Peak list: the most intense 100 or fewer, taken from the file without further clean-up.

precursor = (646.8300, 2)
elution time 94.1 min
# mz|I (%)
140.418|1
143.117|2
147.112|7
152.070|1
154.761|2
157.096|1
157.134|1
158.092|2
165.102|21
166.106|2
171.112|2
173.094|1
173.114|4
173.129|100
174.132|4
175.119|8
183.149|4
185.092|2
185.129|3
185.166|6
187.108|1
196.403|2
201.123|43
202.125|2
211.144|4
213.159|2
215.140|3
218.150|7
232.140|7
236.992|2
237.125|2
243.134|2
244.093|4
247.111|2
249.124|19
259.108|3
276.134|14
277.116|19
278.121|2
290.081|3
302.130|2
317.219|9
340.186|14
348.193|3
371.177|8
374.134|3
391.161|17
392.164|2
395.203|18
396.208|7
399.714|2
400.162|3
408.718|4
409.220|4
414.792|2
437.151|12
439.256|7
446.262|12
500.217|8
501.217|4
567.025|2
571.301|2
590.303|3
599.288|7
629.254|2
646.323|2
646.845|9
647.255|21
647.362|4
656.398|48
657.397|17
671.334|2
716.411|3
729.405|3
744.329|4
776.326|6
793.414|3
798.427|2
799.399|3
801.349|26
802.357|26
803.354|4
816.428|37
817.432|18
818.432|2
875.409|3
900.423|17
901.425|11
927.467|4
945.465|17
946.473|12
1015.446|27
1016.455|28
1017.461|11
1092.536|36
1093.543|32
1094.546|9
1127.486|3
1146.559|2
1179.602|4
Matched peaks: 147.112 = y1 +K, 218.150 = y2 +A, 317.219 = y3 +V, 446.262 = y4 +E, 656.398 = y6 +PI, 816.428 = y7 +C[Carbamidomethyl], 408.718 = y7(2+), 945.465 = y8 +E, 1092.536 = y9 +F, 201.123 = b2 +TV, 348.193 = b3 +F, 1146.559 = b10, 798.427 = y7-H2O, 799.399 = y7-NH3, 399.714 = y7-H2O(2+), 927.467 = y8-H2O, 173.129 = a2, 143.117 = int VA-CO, 171.112 = int VA, 183.149 = int PI-CO, 211.144 = int PI, 215.140 = int IE-CO, 243.134 = int IE, 249.124 = int FE-CO, 259.108 = int FE-H2O, 277.116 = int FE, 290.081 = int EC[Carbamidomethyl], 340.186 = int PIE, 371.177 = int C[Carbamidomethyl]PI, 437.151 = int FEC[Carbamidomethyl], 439.256 = int PIEV, 500.217 = int EC[Carbamidomethyl]PI, 174.132 = a2 13C, 202.125 = b2 13C, 278.121 = int FE 13C, 409.220 = y7(2+) 13C, 501.217 = int EC[Carbamidomethyl]PI 13C, 657.397 = y6 13C, 817.432 = y7 13C, 818.432 = y7 13C2, 946.473 = y8 13C, 1093.543 = y9 13C, 1094.546 = y9 13C2
Possible sequences:
- TVFEC[Carbamidomethyl]PIEVAK [secure]
Elemental formula: C58H93N13O18S
Error: -2.1 ppm
Cleavages seen: 8 of 10
From protein: Glucokinase (glk, Q6MNM4)
Taxon: Bdellovibrio bacteriovorus
Probably mixed in: FQDVGSFDYGR/2 at m/z 645.79, with 175.119 = y1, 232.140 = y2, 276.134 = b2, 391.161 = b3, 395.203 = y3, 744.329 = y6, 801.349 = y7, 900.423 = y8, 1015.446 = y9

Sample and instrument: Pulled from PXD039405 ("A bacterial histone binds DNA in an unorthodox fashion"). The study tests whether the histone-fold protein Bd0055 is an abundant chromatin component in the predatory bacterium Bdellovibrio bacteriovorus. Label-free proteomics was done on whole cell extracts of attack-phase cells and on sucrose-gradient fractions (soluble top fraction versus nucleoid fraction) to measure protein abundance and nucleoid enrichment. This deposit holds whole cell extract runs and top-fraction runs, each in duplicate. Protein cleavage by trypsin. The method of fragmentation was HCD.